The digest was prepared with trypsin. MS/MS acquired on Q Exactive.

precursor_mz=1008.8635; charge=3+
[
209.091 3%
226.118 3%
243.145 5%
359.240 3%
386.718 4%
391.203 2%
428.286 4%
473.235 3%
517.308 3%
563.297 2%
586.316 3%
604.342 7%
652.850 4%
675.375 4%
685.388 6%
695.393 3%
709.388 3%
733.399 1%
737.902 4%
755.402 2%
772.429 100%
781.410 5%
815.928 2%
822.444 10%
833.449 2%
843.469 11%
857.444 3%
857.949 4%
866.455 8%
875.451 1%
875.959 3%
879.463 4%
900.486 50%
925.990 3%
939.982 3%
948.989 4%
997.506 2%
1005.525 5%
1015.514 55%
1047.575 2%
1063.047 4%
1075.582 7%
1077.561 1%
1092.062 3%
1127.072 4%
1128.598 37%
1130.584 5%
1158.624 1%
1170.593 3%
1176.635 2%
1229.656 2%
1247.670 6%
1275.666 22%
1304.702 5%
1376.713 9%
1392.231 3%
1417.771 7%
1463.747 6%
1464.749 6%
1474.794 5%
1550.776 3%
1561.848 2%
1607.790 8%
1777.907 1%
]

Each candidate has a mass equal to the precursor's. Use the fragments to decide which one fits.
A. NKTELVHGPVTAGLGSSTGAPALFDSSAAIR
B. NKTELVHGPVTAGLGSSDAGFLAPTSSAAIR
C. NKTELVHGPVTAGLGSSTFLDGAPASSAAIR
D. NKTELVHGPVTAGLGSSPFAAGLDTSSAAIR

Answer: C
Matches among the b and y ions: 28 for A, 26 for B, 39 for C and 26 for D.

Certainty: 99%
Peaks accounted for: y(3) (359.240), y(5) (517.308), y(6) (604.342), y(7) (675.375), y(8) (772.429), y(8)^2 (386.718), y(9) (843.469), y(10) (900.486), y(11) (1015.514), y(12) (1128.598), y(13) (1275.666), y(14) (1376.713), y(15) (1463.747), y(16) (1550.776), y(17) (1607.790), y(19) (1777.907), y(25)^2 (1170.593), b(2) (243.145), b(4) (473.235), b(5) (586.316), b(6) (685.388), b(7) (822.444), b(8) (879.463), b(10) (1075.582), b(11) (1176.635), b(12) (1247.670), b(13) (1304.702), b(13)^2 (652.850), b(14) (1417.771), b(14)^2 (709.388), b(15) (1474.794), b(15)^2 (737.902), b(16) (1561.848), b(16)^2 (781.410), b(18)^2 (875.451), b(19)^2 (948.989), b(20)^2 (1005.525), b(21)^2 (1063.047), b(23)^2 (1127.072), y(8)-17 (755.402), y(11)-18 (997.506), b(2)-17 (226.118), b(11)-18 (1158.624), b(12)-18 (1229.656), b(17)-18^2 (815.928), b(18)-18^2 (866.455), b(19)-18^2 (939.982), b(18)^2 isotope (875.959), y(15) isotope (1464.749)